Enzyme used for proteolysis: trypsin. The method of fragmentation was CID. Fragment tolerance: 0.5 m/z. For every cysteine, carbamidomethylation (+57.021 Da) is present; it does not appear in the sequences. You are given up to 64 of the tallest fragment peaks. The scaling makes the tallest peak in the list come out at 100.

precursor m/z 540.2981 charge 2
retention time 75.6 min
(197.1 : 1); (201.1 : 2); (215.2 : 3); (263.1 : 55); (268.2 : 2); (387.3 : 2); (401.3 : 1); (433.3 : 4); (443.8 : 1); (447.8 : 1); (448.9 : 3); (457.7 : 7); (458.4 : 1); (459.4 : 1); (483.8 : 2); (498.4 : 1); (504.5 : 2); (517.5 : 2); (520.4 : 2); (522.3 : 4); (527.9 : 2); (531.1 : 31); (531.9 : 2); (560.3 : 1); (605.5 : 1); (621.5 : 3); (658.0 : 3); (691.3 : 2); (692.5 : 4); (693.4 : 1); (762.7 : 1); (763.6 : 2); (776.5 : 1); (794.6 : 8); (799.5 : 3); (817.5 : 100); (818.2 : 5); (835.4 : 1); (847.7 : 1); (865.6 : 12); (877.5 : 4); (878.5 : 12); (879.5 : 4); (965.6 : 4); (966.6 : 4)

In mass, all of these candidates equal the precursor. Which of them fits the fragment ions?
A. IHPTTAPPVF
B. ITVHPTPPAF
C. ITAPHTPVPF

C, which is ITAPHTPVPF. Count of matched b and y ions: 6 for A, 7 for B and 13 for C.

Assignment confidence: very high
Ions assigned: 817.5 is b8, 263.1 is y2, 531.1 is p-H2O++, 865.6 is y8, 794.6 is y7, 433.3 is y8++, 799.5 is b8-H2O, 621.5 is b6, 215.2 is b2, 268.2 is b3-H2O